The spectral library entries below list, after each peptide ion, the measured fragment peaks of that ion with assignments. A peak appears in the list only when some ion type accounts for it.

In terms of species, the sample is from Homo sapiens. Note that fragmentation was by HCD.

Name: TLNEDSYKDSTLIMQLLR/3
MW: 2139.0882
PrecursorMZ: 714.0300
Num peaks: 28
136.075 116 Imm-Y
175.119 152 y1
187.144 999 a2
197.128 38 b2-H2O
215.139 337 b2
228.134 24 int. LN
244.092 110 int. NE
260.105 27 int. MQ
288.202 36 y2
329.182 49 b3
330.697 29 y5^2
373.189 40 int. IMQ
401.286 120 y3
529.344 354 y4
659.378 43 y11^2
660.385 762 y5
773.470 597 y6
784.426 116 y13^2
841.949 69 y14^2
886.559 191 y7
906.460 66 y15^2
954.975 140 y16-NH3^2
963.483 466 y16^2
1074.644 63 y9
1189.656 155 y10
1236.524 41 b11-H2O
1254.552 49 b11
1317.761 41 y11
Est. probability: 0.90

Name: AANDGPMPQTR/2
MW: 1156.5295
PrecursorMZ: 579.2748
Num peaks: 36
101.072 34 Imm-Q
112.088 32 Imm-R-NH3
115.088 281 a2
127.088 47 int. GP-CO
143.082 249 b2
155.082 59 int. GP
158.093 51 y1-NH3
175.120 267 y1
186.088 99 int. AN
201.106 32 int. PM-CO
202.084 54 int. ND-CO
226.119 88 int. PQ
229.101 34 int. PM
230.079 226 int. ND
239.115 32 b3-H2O
257.126 62 b3
270.109 32 int. DGP
276.169 98 y2
287.100 57 int. NDG
301.115 59 int. AND
327.168 33 int. PQT
365.193 46 y6^2
372.154 58 b4
384.153 32 int. NDGP
393.703 31 y7^2
404.227 49 y3
412.147 43 b5-NH3
484.253 130 y4-NH3
501.281 999 y4
632.321 98 y5
729.375 630 y6
769.370 28 y7-NH3
786.397 658 y7
901.422 180 y8
998.446 48 y9-NH3
1015.469 62 y9
Est. probability: 0.99